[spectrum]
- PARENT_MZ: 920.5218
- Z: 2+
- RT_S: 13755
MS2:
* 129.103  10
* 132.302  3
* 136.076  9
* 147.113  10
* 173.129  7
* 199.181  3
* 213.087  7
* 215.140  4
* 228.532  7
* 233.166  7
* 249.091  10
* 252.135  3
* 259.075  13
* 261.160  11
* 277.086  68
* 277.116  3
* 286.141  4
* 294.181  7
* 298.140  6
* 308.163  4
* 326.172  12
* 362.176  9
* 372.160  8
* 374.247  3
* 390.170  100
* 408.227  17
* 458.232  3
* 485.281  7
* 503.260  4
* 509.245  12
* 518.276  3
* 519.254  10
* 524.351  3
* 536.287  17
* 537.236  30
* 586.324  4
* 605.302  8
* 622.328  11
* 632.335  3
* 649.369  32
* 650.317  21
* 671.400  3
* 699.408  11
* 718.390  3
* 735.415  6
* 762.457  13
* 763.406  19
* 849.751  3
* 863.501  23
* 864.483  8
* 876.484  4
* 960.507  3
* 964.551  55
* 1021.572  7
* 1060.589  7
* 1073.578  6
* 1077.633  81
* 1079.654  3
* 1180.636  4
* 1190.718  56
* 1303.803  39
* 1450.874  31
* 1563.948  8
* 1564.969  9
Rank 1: M(ox)ELFLILTTILQNFK
Probability correct: 0.99
PTMs: oxidation on M1 | Chemical formula: C87H142N18O23S | Error: +4.0 ppm | Stretches of unproven order: M1-E2
Marked peaks:
390.170,b3
1077.633,y9
277.086,b2
1190.718,y10
964.551,y8
1303.803,y11
649.369,y5
1450.874,y12
537.236,b4
863.501,y7
650.317,b5
763.406,b6
536.287,y4
408.227,y3
762.457,y6
259.075,b2-18
326.172,b3-64
509.245,a4
622.328,a5
261.160,int. LF
699.408,b6-64
519.254,y4-17
129.103,y1-18
147.113,y1
249.091,a2
362.176,a3
372.160,b3-18
1563.948,y13
294.181,y2
213.087,b2-64
1060.589,b9-18
233.166,int. LF-28
735.415,a6
876.484,b7
503.260,int. LQNF
586.324,b5-64
215.140,int. LT
632.335,y5-17
518.276,y4-18
374.247,int. LFL

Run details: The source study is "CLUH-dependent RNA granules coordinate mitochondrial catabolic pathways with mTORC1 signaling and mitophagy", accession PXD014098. The biological source of the sample is Mus musculus. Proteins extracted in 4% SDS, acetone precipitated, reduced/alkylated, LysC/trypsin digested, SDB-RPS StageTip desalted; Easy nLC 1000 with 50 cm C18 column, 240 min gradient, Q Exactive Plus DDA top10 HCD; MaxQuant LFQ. Sample conditions: material: primary hepatocytes; genotype: liver-specific Cluh knockout. Proteolytic enzyme: trypsin. Acquired with HCD fragmentation.